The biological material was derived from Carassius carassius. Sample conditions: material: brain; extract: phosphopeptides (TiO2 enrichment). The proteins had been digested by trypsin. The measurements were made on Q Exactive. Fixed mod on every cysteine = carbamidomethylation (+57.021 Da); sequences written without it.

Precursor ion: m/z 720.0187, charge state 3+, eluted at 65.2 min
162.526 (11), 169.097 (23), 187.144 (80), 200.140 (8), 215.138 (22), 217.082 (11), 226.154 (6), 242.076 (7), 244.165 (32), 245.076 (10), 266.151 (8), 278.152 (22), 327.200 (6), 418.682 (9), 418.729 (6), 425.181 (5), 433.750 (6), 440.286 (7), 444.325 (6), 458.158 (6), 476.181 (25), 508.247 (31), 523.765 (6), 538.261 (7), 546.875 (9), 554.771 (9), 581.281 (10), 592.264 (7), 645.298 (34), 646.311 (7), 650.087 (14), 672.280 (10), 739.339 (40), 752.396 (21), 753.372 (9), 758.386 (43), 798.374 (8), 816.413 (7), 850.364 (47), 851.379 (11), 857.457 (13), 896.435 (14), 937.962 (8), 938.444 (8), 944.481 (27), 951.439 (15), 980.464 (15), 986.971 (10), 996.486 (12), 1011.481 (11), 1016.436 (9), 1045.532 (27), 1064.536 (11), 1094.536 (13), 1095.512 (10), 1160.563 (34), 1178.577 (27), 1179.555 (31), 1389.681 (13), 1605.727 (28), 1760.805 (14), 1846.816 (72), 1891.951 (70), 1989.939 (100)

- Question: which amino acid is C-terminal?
  K, that is, lysine.

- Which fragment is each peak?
  y2 +PK: 244.165
y3 +T[Phospho]: 425.181
y4 +L: 538.261
y6 +NS: 739.339
y8 +IQ: 980.464
y9 +N: 1094.536
y17: 1989.939
b2 +AP: 169.097
b3 +P: 266.151
b9: 951.439
b10 +L: 1064.536
b11 +N: 1178.577
y2-H2O: 226.154
y3-H3PO4: 327.200
y4-H3PO4: 440.286
y7-NH3: 850.364
y16-H2O++: 937.962
y16-NH3++: 938.444
y17-H3PO4: 1891.951
y17-NH3++: 986.971
b10-H2O++: 523.765
b11-H2O: 1160.563
b11-NH3++: 581.281
b14-H2O++: 758.386
int(ES): 217.082
int(ED): 245.076

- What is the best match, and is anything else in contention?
  APPPKEDESLNIQNSLT[Phospho]PK 99%

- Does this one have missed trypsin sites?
  1 (after K5).

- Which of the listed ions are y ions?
  y2, y3, y4, y6, y8, y9 and y17.